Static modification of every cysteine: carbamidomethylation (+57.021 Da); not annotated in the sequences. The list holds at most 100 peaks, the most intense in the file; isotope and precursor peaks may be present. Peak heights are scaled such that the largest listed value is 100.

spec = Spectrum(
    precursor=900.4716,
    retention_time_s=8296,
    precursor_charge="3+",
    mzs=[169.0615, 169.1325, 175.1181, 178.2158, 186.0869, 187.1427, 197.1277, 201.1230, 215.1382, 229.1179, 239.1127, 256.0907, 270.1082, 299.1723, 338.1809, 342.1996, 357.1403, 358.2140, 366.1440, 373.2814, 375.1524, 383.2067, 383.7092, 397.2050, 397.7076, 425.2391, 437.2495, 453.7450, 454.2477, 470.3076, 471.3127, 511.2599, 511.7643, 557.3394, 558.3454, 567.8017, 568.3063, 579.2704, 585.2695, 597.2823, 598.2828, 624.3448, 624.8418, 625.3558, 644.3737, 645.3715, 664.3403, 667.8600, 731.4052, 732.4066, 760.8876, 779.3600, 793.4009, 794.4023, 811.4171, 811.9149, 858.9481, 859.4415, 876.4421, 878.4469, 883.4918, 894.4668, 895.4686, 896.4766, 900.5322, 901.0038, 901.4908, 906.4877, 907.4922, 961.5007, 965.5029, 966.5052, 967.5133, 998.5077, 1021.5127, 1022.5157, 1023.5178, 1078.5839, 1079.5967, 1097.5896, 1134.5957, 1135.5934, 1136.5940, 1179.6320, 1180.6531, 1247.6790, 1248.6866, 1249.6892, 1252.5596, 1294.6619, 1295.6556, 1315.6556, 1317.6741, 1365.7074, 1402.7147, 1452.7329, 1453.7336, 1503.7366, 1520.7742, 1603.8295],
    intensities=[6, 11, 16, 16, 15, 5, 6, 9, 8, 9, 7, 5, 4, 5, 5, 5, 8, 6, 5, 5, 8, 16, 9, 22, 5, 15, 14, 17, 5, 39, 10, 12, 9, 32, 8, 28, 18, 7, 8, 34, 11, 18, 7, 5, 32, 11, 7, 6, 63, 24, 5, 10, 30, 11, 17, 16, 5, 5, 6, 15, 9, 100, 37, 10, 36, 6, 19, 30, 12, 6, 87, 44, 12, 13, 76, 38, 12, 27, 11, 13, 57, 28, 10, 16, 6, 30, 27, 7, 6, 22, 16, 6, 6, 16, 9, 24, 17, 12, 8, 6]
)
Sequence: HTVVCPVIDIISADTLAYSSSPVVR (confidence 99%)
Elemental formula: C119H195N31O38S | Monoisotopic mass: 2698.4000 Da | Precursor mass error: -2.6 ppm | Share of listed intensity explained: 82% | Bond coverage: 20 of 24 | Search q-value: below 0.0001 | Source protein: Polypeptide N-acetylgalactosaminyltransferase 11 (GALNT11, Q8NCW6) | Residues: 267-291 | Taxon: Homo sapiens | Precursor neutral mass: 2698.393 Da
Fragment ions: 169.1325 internal-PV-CO | 175.1181 y1 | 187.1427 internal-TL-CO | 197.1277 internal-PV | 201.1230 internal-TV | 215.1382 internal-TL | 229.1179 internal-ID | 239.1127 b2 | 338.1809 b3 | 342.1996 internal-IDI | 375.1524 internal-SADT | 397.2050 b7²⁺ | 397.7076 b7²⁺+i | 425.2391 internal-PVID | 437.2495 b4 | 453.7450 b8²⁺ | 454.2477 b8²⁺+i | 470.3076 y4 | 471.3127 y4+i | 511.2599 b9²⁺ | 511.7643 b9²⁺+i | 557.3394 y5 | 558.3454 y5+i | 567.8017 b10²⁺ | 568.3063 b10²⁺+i | 579.2704 b5-H2O | 597.2823 b5 | 598.2828 b5+i | 624.3448 b11²⁺ | 624.8418 b11²⁺+i | 644.3737 y6 | 645.3715 y6+i | 667.8600 b12²⁺ | 731.4052 y7 | 732.4066 y7+i | 760.8876 b14²⁺ | 793.4009 b7 | 794.4023 b7+i | 811.4171 b15²⁺ | 811.9149 b15²⁺+i | 858.9481 b16-H2O²⁺ | 894.4668 y8 | 895.4686 y8+i | 896.4766 y8+2i | 906.4877 b8 | 907.4922 b8+i | 965.5029 y9 | 966.5052 y9+i | 967.5133 y9+2i | 1021.5127 b9 | 1022.5157 b9+i | 1023.5178 b9+2i | 1078.5839 y10 | 1079.5967 y10+i | 1134.5957 b10 | 1135.5934 b10+i | 1136.5940 b10+2i | 1179.6320 y11 | 1247.6790 b11 | 1248.6866 b11+i | 1249.6892 b11+2i | 1294.6619 y12 | 1295.6556 y12+i | 1365.7074 y13 | 1452.7329 y14 | 1453.7336 y14+i | 1520.7742 b14 | 1603.8295 b15-H2O

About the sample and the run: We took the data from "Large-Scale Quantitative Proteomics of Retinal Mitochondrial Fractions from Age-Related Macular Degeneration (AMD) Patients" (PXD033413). Sample organism: Homo sapiens. Conditions of this sample: material: retinal pigment epithelium, organelle-enriched fraction; clinical group: early AMD (Minnesota Grading System stage 2). Digestion was done with trypsin. The mass spectrometer used for acquisition was Orbitrap Fusion Lumos.